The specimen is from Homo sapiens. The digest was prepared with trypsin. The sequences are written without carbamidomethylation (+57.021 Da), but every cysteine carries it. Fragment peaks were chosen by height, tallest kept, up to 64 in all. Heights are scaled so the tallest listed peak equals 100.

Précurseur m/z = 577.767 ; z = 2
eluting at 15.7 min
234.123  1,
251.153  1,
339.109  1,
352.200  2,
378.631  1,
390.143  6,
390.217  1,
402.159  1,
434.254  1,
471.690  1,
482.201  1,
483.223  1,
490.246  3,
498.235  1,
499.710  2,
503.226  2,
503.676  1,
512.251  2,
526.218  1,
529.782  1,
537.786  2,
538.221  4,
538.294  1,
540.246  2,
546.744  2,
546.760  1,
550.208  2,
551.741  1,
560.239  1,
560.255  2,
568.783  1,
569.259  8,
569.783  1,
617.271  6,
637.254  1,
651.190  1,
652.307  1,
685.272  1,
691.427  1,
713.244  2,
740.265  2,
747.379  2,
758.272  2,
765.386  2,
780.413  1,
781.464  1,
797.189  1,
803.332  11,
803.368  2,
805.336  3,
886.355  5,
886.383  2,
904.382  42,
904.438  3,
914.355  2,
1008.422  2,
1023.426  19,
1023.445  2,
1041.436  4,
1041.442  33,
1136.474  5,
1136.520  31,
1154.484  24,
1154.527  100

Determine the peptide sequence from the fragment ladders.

At charge 2+, a precursor m/z of 577.767 gives a neutral mass of 1153.519 Da.

The y ladder begins at 19.018 (water plus a proton) and is read from the C-terminus:
y ion 390.143: +371.125 = an open gap
y ion 503.226: +113.083 = L/I
y ion 617.271: +114.045 = N
y ion 803.332: +186.061 = a gap consistent with W, or A + D, or E + G
y ion 904.382: +101.050 = T
y ion 1041.442: +137.060 = H
Interval from the last y ion to the full peptide (MH+): 113.08 = L/I

In the b series, reading runs from the N-terminus and begins at a proton (1.007):
b2 251.153: +250.146 = a gap consistent with H + L/I
b3 352.200: +101.047 = T
b ion 652.307: +300.107 = a gap consistent with H + Y, or N + W
b ion 765.386: +113.079 = L/I
b ion 1008.422: +243.036 = Y(+79.97)
Going from the last b ion to the whole peptide (MH+ minus water): 128.09 = K

The steps fix LHT[gap 186.061]NLY[+79.9663]K, where a mass stands for residues that they leave open. L is written for L/I.

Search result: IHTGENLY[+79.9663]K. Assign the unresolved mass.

GE accounts for the 186.061 gap (calc. 186.064).
Calculated mass 1153.517 Da; observed 1153.519 Da.

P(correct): 90%
Lower-ranked matches: LHTGENLY[+79.9663]K (confidence 10%)
Interpreted peaks, assuming the first: 390.143 -> y2, 503.226 -> y3, 617.271 -> y4, 803.332 -> y6, 904.382 -> y7, 1041.442 -> y8, 251.153 -> b2, 352.200 -> b3, 652.307 -> b6, 765.386 -> b7, 1008.422 -> b8, 886.383 -> y7-H2O, 1023.426 -> y8-H2O, 747.379 -> b7-H2O, 569.259 -> p-NH3 2+, 1154.527 -> p